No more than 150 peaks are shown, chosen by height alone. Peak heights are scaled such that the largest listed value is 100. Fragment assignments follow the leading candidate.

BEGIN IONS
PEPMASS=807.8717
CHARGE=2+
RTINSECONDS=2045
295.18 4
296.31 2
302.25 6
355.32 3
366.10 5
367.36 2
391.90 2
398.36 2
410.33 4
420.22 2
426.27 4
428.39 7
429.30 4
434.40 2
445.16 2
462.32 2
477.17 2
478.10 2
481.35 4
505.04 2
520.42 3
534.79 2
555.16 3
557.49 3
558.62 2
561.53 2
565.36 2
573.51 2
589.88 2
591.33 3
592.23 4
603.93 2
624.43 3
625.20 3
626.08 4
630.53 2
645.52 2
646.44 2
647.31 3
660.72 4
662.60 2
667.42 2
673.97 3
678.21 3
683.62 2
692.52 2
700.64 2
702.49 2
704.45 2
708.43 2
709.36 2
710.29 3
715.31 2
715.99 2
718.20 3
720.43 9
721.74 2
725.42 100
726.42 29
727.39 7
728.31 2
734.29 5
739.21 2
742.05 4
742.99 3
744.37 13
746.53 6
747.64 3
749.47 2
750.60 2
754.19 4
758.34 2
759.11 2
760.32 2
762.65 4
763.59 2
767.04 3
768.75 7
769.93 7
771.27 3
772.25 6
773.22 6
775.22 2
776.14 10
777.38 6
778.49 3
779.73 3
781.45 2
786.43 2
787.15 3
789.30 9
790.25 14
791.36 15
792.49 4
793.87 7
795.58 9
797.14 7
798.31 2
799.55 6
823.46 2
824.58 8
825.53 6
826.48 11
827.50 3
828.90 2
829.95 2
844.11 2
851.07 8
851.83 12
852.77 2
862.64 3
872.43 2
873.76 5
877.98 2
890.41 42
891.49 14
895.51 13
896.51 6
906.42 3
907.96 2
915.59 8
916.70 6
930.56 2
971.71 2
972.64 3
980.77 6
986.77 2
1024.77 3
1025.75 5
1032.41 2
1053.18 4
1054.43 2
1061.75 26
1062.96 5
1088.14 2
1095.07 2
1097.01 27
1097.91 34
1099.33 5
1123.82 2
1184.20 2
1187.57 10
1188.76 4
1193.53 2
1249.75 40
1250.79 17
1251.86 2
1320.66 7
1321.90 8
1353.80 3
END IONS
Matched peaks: {"295.18": "b_2", "366.10": "b_3", "410.33": "y_4-H2O", "428.39": "y_4", "591.33": "b_5", "708.43": "y_7-NH3", "720.43": "b_6", "725.42": "y_7", "726.42": "y_7 M+1", "791.36": "b_7", "792.49": "b_7 M+1", "824.58": "y_8", "890.41": "b_8", "891.49": "b_8 M+1", "895.51": "y_9", "896.51": "y_9 M+1", "1187.57": "b_11", "1188.76": "b_11 M+1", "1249.75": "y_12", "1250.79": "y_12 M+1", "1320.66": "y_13"}
Shortlist:
#1 M(+15.99)M(+15.99)APQEAVPAEPSPK | 99%
Modifications: oxidation on M1 and oxidation on M2; Molecular formula: C68H111N17O24S2; Calculated mass: 1613.7429 Da; Mass error: -8.7 ppm; Protein: Zinc finger protein 574 (ZNF574, Q6ZN55); Residues: 101-115; Stretches of unproven order: P4-Q5, P9-E11, P12-K15

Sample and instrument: Derived from Homo sapiens. Proteolytic enzyme: trypsin. For these measurements the instrument was LTQ Orbitrap Velos and fragmentation was done by CID. Expect fragment mass errors of up to 0.5 m/z.